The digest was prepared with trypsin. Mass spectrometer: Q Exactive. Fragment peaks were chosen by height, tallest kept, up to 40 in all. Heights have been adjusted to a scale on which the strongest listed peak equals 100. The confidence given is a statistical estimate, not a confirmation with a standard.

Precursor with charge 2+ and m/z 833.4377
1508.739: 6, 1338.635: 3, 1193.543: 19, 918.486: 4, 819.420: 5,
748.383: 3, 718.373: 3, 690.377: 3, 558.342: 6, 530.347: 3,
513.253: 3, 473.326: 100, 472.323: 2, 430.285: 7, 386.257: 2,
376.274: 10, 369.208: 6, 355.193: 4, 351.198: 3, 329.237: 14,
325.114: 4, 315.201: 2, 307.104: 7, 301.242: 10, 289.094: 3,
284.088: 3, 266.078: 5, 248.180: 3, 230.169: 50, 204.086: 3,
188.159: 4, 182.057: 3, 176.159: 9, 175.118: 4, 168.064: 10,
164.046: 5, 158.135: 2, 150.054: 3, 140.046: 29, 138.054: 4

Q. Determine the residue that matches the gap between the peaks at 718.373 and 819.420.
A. The difference is 101.047, which corresponds to threonine (T), residue mass 101.048.

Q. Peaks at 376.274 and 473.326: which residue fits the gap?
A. With a residue mass of 97.053, proline (P) matches the gap of 97.052.

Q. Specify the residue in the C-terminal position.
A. Lysine, written K.

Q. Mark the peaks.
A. 230.17 tag ion, 289.09 int(QC(+57.02)), 301.24 a1, 329.24 b1, 376.27 y1, 430.29 b2, 473.33 y2, 530.35 a3, 558.34 b3, 690.38 a4, 718.37 b4, 748.38 y4, 819.42 b5, 918.49 b6, 1193.54 b8

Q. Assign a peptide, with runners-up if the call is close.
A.
  (+229.16)-VTQC(+57.02)TVC(+57.02)DPK(+229.16) [99%]

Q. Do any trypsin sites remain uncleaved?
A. No missed cleavages.